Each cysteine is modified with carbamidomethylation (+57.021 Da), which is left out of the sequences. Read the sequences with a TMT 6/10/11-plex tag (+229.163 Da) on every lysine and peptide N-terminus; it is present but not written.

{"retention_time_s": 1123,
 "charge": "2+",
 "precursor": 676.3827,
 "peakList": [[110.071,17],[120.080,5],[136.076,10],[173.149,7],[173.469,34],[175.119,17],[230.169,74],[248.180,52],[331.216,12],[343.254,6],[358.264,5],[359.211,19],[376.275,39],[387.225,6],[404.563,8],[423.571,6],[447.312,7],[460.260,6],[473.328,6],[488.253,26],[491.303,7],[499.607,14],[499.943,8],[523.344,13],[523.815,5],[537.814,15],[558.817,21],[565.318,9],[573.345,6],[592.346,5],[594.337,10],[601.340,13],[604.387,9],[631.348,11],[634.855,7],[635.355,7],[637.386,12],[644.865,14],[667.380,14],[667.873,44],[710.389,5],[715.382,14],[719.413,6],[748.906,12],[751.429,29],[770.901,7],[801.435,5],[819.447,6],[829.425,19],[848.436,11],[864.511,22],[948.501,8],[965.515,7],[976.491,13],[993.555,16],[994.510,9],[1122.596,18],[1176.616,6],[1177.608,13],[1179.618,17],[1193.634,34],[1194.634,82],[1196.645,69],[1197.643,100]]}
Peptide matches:
1) EELNNFK - 0.99
Mods: only the fixed ones
Chemical formula: C55[13C]8H100N12[15N]2O18
Calculated mass: 1350.7549 Da
Backbone bonds with an ion: 6 of 6
Organism: Chaetomium thermophilum
Order not fixed by the main ion series: none
Ion assignments:
ion	m/z
immonium F	120.080
intact tag	230.169
a1	331.216
y1-H2O	358.264
b1	359.211
y1	376.275
a2	460.260
b2	488.253
y2	523.344
a3	573.345
b3	601.340
y3	637.386
precursor-H2O^2+	667.380
precursor-NH3^2+	667.873
b4	715.382
y4	751.429
b5	829.425
y5	864.511
a6	948.501
b6	976.491
y6	993.555

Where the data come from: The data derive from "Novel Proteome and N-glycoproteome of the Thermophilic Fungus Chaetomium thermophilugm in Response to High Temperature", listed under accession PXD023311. Species sampled: Thermochaetoides thermophila. Recorded for this sample: strain: CGMCC 3.17990; material: mycelium; medium: CCM medium; time: 3 days growth; temperature: 30, 50 and 55 °C mixed in one TMT set; fraction: 13. The protease here was trypsin. The instrument was Q Exactive Plus, and the fragmentation method was HCD.